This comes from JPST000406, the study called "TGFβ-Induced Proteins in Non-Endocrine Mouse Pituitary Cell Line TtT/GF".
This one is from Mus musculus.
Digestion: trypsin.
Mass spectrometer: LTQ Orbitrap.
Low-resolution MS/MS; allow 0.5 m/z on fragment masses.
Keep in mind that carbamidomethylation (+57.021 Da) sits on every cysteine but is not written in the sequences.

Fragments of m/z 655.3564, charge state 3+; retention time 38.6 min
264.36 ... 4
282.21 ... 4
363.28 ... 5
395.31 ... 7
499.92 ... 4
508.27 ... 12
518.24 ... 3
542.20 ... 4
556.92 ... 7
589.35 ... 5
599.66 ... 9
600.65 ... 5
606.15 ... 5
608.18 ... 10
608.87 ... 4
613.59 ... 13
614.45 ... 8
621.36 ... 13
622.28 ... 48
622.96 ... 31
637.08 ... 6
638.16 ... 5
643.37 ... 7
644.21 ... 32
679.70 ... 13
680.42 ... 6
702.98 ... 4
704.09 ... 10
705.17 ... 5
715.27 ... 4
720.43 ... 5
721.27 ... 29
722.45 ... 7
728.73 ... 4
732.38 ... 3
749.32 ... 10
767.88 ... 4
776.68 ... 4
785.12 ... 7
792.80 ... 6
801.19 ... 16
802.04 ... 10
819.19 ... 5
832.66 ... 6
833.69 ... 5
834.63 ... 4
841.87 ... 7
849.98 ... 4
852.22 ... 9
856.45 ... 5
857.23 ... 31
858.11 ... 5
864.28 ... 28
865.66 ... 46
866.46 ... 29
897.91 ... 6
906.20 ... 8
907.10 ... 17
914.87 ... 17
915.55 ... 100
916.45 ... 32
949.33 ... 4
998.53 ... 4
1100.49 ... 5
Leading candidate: K[Label:13C(6)]VENEDMNK[Label:13C(6)]DQILLEK[Label:13C(6)] [0.99]
Molecular formula: C64[13C]18H140N22O30S; Calculated monoisotopic mass: 1963.0430 Da; Precursor mass error: +2.2 ppm; Share of listed intensity explained: 53%; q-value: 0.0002; From protein: Septin-2 (Septin2, P42208); Taxon: Mus musculus; Stretches of unproven order: N4-E5, E15-K16
Matched peaks:
915.55  y15++
622.28  y10++
865.66  y14++
721.27  b6+
864.28  y7+
801.19  y13++
621.36  y5+
679.70  y11++
508.27  y4+
749.32  y6+
608.18  b10++
599.66  b10-NH3++ or b10-H2O++
852.22  b7+
906.20  b15++ or y15-H2O++
722.45  b6+ M+1
841.87  b14++
556.92  y9++
606.15  b5+
1100.49  b9+
363.28  b3+
499.92  y8++
728.73  b12++
282.21  y2+
949.33  b8-NH3+
998.53  y8+
732.38  y6-NH3+